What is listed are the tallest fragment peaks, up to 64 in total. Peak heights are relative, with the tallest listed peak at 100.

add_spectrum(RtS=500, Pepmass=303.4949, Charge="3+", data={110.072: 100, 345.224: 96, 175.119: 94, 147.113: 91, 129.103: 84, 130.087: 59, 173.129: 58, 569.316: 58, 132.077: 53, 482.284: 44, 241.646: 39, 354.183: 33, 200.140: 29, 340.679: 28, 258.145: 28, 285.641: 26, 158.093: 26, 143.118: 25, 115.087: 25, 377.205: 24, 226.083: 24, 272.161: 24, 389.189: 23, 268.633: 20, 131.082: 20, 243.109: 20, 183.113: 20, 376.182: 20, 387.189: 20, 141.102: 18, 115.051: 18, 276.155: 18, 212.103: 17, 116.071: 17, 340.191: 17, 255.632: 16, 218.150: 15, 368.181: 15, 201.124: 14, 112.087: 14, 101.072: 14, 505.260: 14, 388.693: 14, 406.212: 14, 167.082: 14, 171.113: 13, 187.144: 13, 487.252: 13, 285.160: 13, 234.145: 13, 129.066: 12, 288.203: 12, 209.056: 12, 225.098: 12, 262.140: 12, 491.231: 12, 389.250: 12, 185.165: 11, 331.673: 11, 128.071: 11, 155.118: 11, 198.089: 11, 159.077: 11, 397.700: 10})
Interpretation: PNQSHGLR (firm, 99%)
Elemental formula: C37H61N15O12 | Mass error: +0.5 ppm | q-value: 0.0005 | Residues the ladder does not order: none
Peak identities:
175.119	y(1)
288.203	y(2)
345.224	y(3)
482.284	y(4)
241.646	y(4)^2
569.316	y(5)
285.160	y(5)^2
406.212	y(7)^2
212.103	b(2)
158.093	y(1)-17
276.155	y(5)-18^2
340.679	y(6)-17^2
397.700	y(7)-17^2
101.072	imm Q
110.072	imm H
112.087	imm R-17

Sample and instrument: Digested with trypsin. Fragmentation: HCD; instrument: Q Exactive HF.